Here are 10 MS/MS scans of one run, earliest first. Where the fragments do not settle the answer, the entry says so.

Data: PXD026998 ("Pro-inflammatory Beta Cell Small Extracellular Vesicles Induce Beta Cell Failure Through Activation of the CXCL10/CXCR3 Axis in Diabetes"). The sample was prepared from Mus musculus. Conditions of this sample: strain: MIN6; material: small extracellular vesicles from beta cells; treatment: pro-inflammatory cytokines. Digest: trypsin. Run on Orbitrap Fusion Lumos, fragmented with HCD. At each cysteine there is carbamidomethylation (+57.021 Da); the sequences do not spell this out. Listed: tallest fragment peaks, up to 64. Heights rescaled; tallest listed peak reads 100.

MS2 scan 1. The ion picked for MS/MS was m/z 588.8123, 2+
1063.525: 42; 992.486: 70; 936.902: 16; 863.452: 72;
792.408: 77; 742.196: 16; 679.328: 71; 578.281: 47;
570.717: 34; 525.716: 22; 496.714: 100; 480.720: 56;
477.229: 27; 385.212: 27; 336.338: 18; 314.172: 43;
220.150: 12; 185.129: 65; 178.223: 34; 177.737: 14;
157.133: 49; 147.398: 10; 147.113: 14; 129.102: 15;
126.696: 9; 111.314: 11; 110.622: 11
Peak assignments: 147.11 is y1 +K | 477.23 is y4 +SQN(+0.98) | 578.28 is y5 +T | 679.33 is y6 +T | 792.41 is y7 +L | 863.45 is y8 +A | 992.49 is y9 +E | 1063.53 is y10 +A | 185.13 is b2 +LA | 314.17 is b3 +E | 385.21 is b4 +A | 129.10 is y1-H2O | 157.13 is a2
Plausible peptides:
- LAEALTTSQN(+0.98)K (85%)
- LAEALTTSQ(+0.98)NK (15%)
Calculated monoisotopic mass: 1175.6034 Da
Intensity explained: 63%
Observed mass: 1175.610 Da

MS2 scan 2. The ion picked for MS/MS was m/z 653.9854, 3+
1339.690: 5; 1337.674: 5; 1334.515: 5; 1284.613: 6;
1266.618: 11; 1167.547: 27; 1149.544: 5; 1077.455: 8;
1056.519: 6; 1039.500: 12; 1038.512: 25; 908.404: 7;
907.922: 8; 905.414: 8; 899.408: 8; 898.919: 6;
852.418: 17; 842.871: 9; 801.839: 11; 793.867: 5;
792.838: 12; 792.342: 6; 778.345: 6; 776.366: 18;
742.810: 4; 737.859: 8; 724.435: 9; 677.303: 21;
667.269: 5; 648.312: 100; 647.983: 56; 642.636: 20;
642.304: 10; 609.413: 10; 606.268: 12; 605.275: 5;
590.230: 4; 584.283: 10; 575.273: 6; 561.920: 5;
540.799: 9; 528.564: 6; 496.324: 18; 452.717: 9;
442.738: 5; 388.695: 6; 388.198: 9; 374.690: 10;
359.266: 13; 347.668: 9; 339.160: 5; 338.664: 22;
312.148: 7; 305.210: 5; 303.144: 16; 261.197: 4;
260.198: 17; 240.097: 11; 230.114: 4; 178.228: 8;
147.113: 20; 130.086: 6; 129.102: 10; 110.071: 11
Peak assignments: 147.11 is y1 +K | 260.20 is y2 +L | 359.27 is y3 +V | 496.32 is y4 +H | 609.41 is y5 +I | 305.21 is y5^2 | 724.44 is y6 +D | 442.74 is y7^2 +C | 1038.51 is y9 +GD(-18.01) | 1167.55 is y10 +E | 584.28 is y10^2 | 1266.62 is y11 +V | 1337.67 is y12 +A | 737.86 is y13^2 +H | 852.42 is y15^2 +TQ | 312.15 is b5^2 | 347.67 is b6^2 +A | 129.10 is y1-H2O | 130.09 is y1-NH3 | 1149.54 is y10-H2O | 575.27 is y10-H2O^2 | 907.92 is y16-NH3^2 | 240.10 is b2-NH3 | 605.28 is b5-H2O | 606.27 is b5-NH3 | 303.14 is b5-H2O^2 | 677.30 is b6-NH3 | 338.66 is b6-H2O^2 | 339.16 is b6-NH3^2 | 776.37 is b7-NH3 | 388.20 is b7-H2O^2 | 388.70 is b7-NH3^2 | 905.41 is b8-NH3 | 452.72 is b8-H2O^2 | 1334.52 is b12-NH3 | 667.27 is b12-H2O^2 | 792.34 is b14-H2O^2 | 792.84 is b14-NH3^2 | 898.92 is b16-NH3^2 | 647.98 is parent-H2O^3 | 648.31 is parent-NH3^3 | 230.11 is QT internal | 110.07 is imm(H)
Plausible peptides:
- QQTQHAVEGD(-18.01)CDIHVLK (55%)
- QQTQHAVE(-18.01)GDCDIHVLK (30%)
Observed mass: 1958.934 Da

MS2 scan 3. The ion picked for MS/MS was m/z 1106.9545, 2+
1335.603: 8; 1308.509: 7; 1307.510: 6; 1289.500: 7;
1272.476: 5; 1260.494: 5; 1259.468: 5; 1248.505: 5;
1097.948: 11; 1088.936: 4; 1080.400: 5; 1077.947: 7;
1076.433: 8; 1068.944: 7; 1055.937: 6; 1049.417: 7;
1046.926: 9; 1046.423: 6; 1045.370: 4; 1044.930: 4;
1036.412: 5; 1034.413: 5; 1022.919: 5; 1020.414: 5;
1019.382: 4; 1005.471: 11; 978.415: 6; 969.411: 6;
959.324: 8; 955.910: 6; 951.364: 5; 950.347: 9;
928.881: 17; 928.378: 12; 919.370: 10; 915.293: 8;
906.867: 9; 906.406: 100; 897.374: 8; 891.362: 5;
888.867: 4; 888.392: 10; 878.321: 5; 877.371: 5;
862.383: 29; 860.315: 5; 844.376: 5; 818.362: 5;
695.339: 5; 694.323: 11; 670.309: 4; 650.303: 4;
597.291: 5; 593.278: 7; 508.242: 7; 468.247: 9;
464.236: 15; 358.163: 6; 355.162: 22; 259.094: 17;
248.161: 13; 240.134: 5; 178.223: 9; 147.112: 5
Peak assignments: 147.11 is y1 +K | 248.16 is y2 +T | 464.24 is y4 +SE | 593.28 is y5 +E | 694.32 is y6 +T | 906.41 is y8 +PD | 1005.47 is y9 +V | 1335.60 is y12 +SDQ | 928.38 is y17^2 | 259.09 is b2 +EE | 358.16 is b3 +V | 597.29 is b6 +PAA | 878.32 is b8 +D(+52.91)L | 1307.51 is b12 | 888.39 is y8-H2O | 919.37 is y17-H2O^2 | 969.41 is y18-NH3^2 | 508.24 is b5-H2O | 860.32 is b8-H2O | 1289.50 is b12-H2O | 1097.95 is parent-H2O^2 | 240.13 is PAA internal | 928.88 is y17^2 isotope | 1308.51 is b12 isotope
Plausible peptides:
- EEVPAADLSDQVPDTESETK with an iron(III) ion in place of three protons (+52.911 Da); the site is not settled (90%)
Observed mass: 2211.894 Da

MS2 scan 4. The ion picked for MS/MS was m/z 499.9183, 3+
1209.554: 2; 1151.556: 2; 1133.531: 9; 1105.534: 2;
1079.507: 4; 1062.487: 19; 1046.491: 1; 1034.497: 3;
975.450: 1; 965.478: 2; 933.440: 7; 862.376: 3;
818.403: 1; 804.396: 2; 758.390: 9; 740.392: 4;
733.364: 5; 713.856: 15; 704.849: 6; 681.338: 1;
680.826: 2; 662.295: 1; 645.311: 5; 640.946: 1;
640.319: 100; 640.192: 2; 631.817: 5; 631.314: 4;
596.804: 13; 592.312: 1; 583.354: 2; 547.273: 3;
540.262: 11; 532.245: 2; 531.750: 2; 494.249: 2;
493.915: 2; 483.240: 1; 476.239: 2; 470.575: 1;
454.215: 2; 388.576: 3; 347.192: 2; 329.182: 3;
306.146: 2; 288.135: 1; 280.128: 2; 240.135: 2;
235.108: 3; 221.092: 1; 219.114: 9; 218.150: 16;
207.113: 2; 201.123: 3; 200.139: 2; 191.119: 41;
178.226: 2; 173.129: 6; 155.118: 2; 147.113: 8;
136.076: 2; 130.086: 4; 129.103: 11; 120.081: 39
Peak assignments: 147.11 is y1 +K | 218.15 is y2 +A | 347.19 is y3 +E | 476.24 is y4 +E | 547.27 is y5 +A | 662.30 is y6 +D | 818.40 is y7 +R | 965.48 is y8 +F | 483.24 is y8^2 | 1079.51 is y9 +N | 540.26 is y9^2 | 596.80 is y10^2 +I | 640.32 is y11^2 +S | 713.86 is y12^2 +F | 219.11 is b2 +AF | 306.15 is b3 +S | 1151.56 is b10 | 129.10 is y1-H2O | 130.09 is y1-NH3 | 200.14 is y2-H2O | 201.12 is y2-NH3 | 329.18 is y3-H2O | 1062.49 is y9-NH3 | 531.75 is y9-NH3^2 | 631.31 is y11-H2O^2 | 704.85 is y12-H2O^2 | 288.14 is b3-H2O | 1133.53 is b10-H2O | 191.12 is a2 | 493.92 is parent-H2O^3 | 207.11 is FS-CO internal | 235.11 is FS internal | 120.08 is imm(F) | 494.25 is parent-H2O^3 isotope | 631.82 is y11-H2O^2 isotope
Plausible peptides:
- AFSINFRDAEEAK (99%)
Calculated monoisotopic mass: 1496.7260 Da
Intensity explained: 82%
Observed mass: 1496.733 Da

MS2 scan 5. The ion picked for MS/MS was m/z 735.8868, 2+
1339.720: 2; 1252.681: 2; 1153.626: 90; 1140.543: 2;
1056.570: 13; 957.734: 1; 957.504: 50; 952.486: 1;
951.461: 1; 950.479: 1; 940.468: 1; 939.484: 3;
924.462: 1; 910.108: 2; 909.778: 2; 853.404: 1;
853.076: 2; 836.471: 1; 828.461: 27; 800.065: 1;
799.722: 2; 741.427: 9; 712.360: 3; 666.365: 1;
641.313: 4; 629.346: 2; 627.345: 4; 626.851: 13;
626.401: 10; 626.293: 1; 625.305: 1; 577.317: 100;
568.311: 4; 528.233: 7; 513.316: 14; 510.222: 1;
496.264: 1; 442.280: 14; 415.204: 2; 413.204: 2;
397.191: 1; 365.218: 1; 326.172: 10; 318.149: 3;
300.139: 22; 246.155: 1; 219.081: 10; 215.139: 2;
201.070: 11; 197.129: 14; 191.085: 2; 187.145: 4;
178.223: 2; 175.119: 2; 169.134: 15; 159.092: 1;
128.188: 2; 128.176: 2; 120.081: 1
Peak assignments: 175.12 is y1 +R | 246.16 is y2 +A | 442.28 is y4 +PV | 513.32 is y5 +A | 626.40 is y6 +I | 741.43 is y7 +D | 828.46 is y8 +S | 957.50 is y9 +E | 1056.57 is y10 +V | 1153.63 is y11 +P | 577.32 is y11^2 | 626.85 is y12^2 +V | 1339.72 is y13 +S | 219.08 is b2 +MS | 318.15 is b3 +V | 415.20 is b4 +P | 939.48 is y9-H2O | 568.31 is y11-H2O^2 | 201.07 is b2-H2O | 300.14 is b3-H2O | 397.19 is b4-H2O | 496.26 is b5-H2O | 625.31 is b6-H2O | 191.09 is a2 | 169.13 is VP-CO internal | 197.13 is VP internal | 326.17 is PVE internal | 413.20 is PVES internal | 528.23 is PVESD internal | 641.31 is PVESDI internal
Plausible peptides:
- MSVPVESDIAPVAR (99%)
Calculated monoisotopic mass: 1469.7548 Da
Intensity explained: 90%
Observed mass: 1469.759 Da

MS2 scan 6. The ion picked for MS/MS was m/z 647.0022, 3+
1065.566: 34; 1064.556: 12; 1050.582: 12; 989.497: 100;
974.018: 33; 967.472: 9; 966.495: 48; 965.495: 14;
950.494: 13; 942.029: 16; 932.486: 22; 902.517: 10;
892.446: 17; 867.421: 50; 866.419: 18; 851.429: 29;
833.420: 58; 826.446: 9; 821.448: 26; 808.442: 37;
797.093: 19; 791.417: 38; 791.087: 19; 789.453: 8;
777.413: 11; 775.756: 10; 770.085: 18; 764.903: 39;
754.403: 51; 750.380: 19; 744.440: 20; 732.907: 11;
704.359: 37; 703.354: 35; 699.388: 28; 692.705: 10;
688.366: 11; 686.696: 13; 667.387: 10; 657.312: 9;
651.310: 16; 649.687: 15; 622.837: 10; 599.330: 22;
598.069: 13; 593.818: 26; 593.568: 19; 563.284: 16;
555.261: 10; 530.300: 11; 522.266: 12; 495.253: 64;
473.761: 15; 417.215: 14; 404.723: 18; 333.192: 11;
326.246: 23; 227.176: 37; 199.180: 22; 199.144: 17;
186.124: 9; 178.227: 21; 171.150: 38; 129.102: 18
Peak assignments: 333.19 is y2 +WK | 563.28 is y4 +TE | 777.41 is y6 +TI | 892.45 is y7 +D | 989.50 is y8 +P | 495.25 is y8^2 | 522.27 is b5 | 651.31 is b6 +E | 750.38 is b7 +V | 851.43 is b8 +T | 950.49 is b9 +V | 833.42 is b8-H2O | 417.22 is b8-H2O^2 | 932.49 is b9-H2O | 129.10 is a2 | 657.31 is PDTITE internal
Plausible peptides:
- GVHEVEVTVPDTITEWK (99%)
Calculated monoisotopic mass: 1937.9735 Da
Intensity explained: 29%
Observed mass: 1937.985 Da

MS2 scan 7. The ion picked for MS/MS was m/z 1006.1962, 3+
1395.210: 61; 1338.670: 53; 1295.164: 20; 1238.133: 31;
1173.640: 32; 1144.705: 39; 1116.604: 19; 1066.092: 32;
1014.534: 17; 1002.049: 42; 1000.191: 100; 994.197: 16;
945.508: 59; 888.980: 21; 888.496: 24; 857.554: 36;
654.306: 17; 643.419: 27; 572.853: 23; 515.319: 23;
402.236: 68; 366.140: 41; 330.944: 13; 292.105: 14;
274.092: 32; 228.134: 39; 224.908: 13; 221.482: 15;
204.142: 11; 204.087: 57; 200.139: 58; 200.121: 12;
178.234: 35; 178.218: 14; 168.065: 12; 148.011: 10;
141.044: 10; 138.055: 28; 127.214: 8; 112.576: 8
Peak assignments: 402.24 is y4 | 515.32 is y5 +I | 643.42 is y6 +K | 857.55 is y8 +TI | 1144.71 is y11 +STV | 572.85 is y11^2 | 888.50 is y17^2 | 945.51 is y18^2 +N | 1002.05 is y19^2 +L | 1066.09 is y20^2 +Q | 1116.60 is y21^2 +T | 1173.64 is y22^2 +N | 1238.13 is y23^2 +E | 1295.16 is y24^2 +N | 1338.67 is y25^2 +S | 1395.21 is y26^2 +L | 228.13 is b2 +QV | 654.31 is b6-NH3 | 200.14 is a2 | 1000.19 is parent-H2O^3
Plausible peptides:
- QVLSNENTQLNSN(-17.03)NGYLSTVTIKIPASK (30%)
- QVLSNENTQLNSNN(-17.03)GYLSTVTIKIPASK (30%)
- QVLSNENTQLN(-17.03)SNNGYLSTVTIKIPASK (10%)
Observed mass: 3015.567 Da

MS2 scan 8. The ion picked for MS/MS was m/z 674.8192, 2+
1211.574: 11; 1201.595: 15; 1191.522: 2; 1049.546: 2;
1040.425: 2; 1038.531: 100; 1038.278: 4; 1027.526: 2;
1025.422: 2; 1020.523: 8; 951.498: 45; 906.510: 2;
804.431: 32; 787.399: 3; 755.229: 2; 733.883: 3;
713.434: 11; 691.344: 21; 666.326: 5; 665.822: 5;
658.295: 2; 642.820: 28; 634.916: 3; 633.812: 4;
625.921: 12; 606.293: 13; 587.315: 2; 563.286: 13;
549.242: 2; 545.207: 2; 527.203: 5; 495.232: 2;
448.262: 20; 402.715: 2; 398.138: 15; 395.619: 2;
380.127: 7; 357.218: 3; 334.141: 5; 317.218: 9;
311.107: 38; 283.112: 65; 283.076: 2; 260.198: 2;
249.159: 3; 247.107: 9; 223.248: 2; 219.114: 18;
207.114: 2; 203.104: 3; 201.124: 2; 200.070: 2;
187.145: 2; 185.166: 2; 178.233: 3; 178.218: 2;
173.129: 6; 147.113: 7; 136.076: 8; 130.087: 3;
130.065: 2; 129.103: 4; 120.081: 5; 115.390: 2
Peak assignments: 147.11 is y1 +K | 260.20 is y2 +L | 317.22 is y3 +G | 448.26 is y4 +M | 563.29 is y5 +D | 691.34 is y6 +Q | 804.43 is y7 +L | 402.72 is y7^2 | 951.50 is y8 +F | 1038.53 is y9 +S | 1201.60 is y10 +Y | 311.11 is b2 +M(+15.99)Y | 398.14 is b3 +S | 545.21 is b4 +F | 658.30 is b5 +L | 129.10 is y1-H2O | 130.09 is y1-NH3 | 787.40 is y7-NH3 | 1020.52 is y9-H2O | 247.11 is b2-CH4SO | 334.14 is b3-CH4SO | 380.13 is b3-H2O | 527.20 is b4-H2O | 283.11 is a2 | 642.82 is parent-CH4SO^2 | 120.08 is imm(F) | 136.08 is imm(Y)
Plausible peptides:
- M(+15.99)YSFLQDMGLK (99%)
Calculated monoisotopic mass: 1347.6203 Da
Intensity explained: 76%
Observed mass: 1347.624 Da

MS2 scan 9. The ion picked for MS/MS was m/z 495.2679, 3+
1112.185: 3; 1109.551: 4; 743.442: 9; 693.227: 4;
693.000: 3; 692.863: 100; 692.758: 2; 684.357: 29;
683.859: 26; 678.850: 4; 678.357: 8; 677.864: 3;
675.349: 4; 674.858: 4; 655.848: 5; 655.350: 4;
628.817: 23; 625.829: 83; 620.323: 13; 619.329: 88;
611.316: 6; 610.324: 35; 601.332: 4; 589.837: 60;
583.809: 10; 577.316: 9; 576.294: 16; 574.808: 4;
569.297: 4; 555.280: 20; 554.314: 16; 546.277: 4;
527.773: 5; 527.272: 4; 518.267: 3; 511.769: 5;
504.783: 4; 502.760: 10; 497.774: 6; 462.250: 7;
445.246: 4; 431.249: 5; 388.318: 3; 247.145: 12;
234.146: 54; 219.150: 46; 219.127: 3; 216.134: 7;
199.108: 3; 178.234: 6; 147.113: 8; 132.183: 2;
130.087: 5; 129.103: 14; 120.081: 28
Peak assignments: 147.11 is y1 +K | 234.15 is y2 +S | 527.27 is y10^2 | 583.81 is y11^2 +L | 619.33 is y12^2 +A | 692.86 is y13^2 +F | 247.15 is b2 +VF | 129.10 is y1-H2O | 130.09 is y1-NH3 | 216.13 is y2-H2O | 518.27 is y10-H2O^2 | 574.81 is y11-H2O^2 | 610.32 is y12-H2O^2 | 683.86 is y13-H2O^2 | 219.15 is a2 | 120.08 is imm(F) | 527.77 is y10^2 isotope | 684.36 is y13-H2O^2 isotope
Plausible peptides:
- VFALAANLIAIDSK plus a calcium ion in place of two protons (+37.947 Da), site not determined (35%)
Observed mass: 1482.782 Da

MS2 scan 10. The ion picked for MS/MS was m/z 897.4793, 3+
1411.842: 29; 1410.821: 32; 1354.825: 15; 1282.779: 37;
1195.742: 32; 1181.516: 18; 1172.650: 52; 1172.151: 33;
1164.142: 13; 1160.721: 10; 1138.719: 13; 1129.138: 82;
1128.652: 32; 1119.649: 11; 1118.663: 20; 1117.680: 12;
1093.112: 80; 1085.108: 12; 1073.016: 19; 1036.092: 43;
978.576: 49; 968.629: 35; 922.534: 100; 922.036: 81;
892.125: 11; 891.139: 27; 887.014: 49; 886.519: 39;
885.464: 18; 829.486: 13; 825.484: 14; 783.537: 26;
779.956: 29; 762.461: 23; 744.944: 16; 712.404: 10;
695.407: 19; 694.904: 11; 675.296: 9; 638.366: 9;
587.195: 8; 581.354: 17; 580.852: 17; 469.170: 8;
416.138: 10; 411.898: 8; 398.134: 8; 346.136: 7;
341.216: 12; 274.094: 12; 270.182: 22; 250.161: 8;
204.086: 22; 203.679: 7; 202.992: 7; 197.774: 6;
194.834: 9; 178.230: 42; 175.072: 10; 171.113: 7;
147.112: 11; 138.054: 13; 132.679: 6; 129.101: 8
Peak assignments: 580.85 is y10^2 | 638.37 is y11^2 +D | 694.90 is y12^2 +I | 779.96 is y14^2 +AV | 829.49 is y15^2 +V | 886.52 is y16^2 +N | 922.04 is y17^2 +A | 978.58 is y18^2 +L | 1036.09 is y19^2 +D | 1093.11 is y20^2 +N | 1172.15 is y22^2 +SA | 175.07 is b2 +SS | 346.14 is b4 +GN | 416.14 is b5-NH3 | 891.14 is parent-NH3^3 | 270.18 is VAV internal | 581.35 is y10^2 isotope | 695.41 is y12^2 isotope | 887.01 is y16^2 isotope | 922.53 is y17^2 isotope | 1172.65 is y22^2 isotope
Plausible peptides:
- SSGNSANDLANVAVIDGNRVLVTVFR with an M+2 precursor (90%)
Calculated monoisotopic mass: 2687.3991 Da
Intensity explained: 49%
Observed mass: 2689.416 Da (M+2 peak)